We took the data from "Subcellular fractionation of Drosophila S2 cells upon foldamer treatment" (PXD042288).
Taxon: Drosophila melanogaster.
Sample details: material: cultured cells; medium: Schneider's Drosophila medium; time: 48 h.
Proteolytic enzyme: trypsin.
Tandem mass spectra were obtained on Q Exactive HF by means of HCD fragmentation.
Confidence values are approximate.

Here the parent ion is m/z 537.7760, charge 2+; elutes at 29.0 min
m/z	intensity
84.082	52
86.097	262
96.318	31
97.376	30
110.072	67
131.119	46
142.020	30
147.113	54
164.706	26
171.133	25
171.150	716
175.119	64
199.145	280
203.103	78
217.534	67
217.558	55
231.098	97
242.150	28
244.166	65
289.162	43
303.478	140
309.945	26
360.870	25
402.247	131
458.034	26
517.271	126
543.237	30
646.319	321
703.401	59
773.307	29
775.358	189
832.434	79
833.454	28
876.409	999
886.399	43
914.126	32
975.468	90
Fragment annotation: y1 (175.12), y2 (289.16), y3 (402.25), y4 (517.27), y5 (646.32), y6 (775.36), y7 (876.41), y8 (975.47), b2 (199.15), a2 (171.15), TE-CO internal (203.10), TE internal (231.10), imm(L/I) (86.10)
Peptide call: VVTEEDINR
Match probability: 99%
Alternative assignments: -
Error: +2.0 ppm
Cleavages seen: 8 of 8
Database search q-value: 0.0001
Organism: Drosophila melanogaster
Observed mass: 1073.537 Da
Order not shown by the fragments: none